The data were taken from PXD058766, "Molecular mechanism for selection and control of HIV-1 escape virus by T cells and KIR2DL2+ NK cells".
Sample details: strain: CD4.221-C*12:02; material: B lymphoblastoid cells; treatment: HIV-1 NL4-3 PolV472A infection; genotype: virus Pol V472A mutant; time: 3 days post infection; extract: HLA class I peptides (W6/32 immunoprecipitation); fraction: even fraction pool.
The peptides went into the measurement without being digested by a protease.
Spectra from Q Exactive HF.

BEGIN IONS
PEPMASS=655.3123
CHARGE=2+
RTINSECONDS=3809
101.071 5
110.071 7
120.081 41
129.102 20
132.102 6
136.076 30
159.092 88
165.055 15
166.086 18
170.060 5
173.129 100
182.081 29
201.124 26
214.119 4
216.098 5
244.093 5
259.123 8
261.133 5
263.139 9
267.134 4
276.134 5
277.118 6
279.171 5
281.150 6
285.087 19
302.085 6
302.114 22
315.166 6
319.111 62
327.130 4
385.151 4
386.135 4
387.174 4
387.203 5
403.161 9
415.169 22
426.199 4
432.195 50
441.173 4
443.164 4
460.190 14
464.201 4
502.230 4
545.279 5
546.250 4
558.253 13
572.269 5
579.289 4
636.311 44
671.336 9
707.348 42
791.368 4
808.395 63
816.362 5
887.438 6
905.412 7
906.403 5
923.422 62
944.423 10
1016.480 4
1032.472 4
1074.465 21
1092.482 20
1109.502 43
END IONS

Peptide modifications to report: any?
Modifications to report: none.

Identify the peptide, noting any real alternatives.
SIWDTAGREQF [very high, 99%]

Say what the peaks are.
166.086 y1
579.289 y4
636.311 y5
707.348 y6
808.395 y7
923.422 y8
1109.502 y9
201.124 b2
387.203 b3
502.230 b4
887.438 b8
1016.480 b9
276.134 y2-H2O
277.118 y2-NH3
791.368 y7-NH3
905.412 y8-H2O
906.403 y8-NH3
1092.482 y9-NH3
546.250 y9-H2O++
173.129 a2
302.114 int(WD)
385.151 int(WDT-H2O)
403.161 int(WDT)
101.071 imm Q
120.081 imm F
159.092 imm W

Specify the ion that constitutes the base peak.
At m/z 173.129: a2, corresponding to the first 2 residues (SI), charge 1+, minus CO.

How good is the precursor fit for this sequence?
m/z calculated: 655.3122. Resulting error: +0.1 ppm.

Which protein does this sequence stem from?
Ras-related protein Rab-20 (RAB20, Q9NX57, Homo sapiens), residues 52 to 62.